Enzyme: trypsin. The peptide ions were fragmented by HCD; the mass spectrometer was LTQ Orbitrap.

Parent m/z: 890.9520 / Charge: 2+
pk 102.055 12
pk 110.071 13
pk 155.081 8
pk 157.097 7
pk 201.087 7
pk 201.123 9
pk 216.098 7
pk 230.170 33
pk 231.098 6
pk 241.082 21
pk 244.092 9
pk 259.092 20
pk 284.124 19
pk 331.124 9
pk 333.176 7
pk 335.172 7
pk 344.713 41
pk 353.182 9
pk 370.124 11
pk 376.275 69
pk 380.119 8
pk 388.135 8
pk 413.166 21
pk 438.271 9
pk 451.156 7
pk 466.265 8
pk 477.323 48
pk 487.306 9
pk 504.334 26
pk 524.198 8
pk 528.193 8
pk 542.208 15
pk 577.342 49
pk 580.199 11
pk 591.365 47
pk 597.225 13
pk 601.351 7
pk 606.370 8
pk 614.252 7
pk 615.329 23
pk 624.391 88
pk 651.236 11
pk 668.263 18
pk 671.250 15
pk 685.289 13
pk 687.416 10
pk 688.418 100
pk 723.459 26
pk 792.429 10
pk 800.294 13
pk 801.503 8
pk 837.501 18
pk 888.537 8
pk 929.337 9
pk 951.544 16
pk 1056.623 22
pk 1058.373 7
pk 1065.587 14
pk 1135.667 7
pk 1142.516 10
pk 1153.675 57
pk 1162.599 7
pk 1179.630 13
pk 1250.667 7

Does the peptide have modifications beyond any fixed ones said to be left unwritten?
Yes, record a TMT 6/10/11-plex tag on K14.

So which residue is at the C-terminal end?
The residue is lysine (K).

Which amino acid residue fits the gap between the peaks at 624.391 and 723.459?
A gap of 99.068 fits valine (V), residue mass 99.068.

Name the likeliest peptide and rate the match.
LSDQSANNNNVFTK[TMT6plex]
Estimated probability: 0.99
Runners-up: -

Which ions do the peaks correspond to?
- 201.123: b2
- 230.170: tag ion
- 331.124: int(SDQ)
- 376.275: y1
- 477.323: y2
- 624.391: y3
- 723.459: y4
- 837.501: y5
- 951.544: y6
- 1065.587: y7
- 1162.599: y8-NH3
- 1179.630: y8
- 1250.667: y9

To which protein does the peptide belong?
Tax1-binding protein 1 (TAX1BP1, Q86VP1), residues 466 to 479.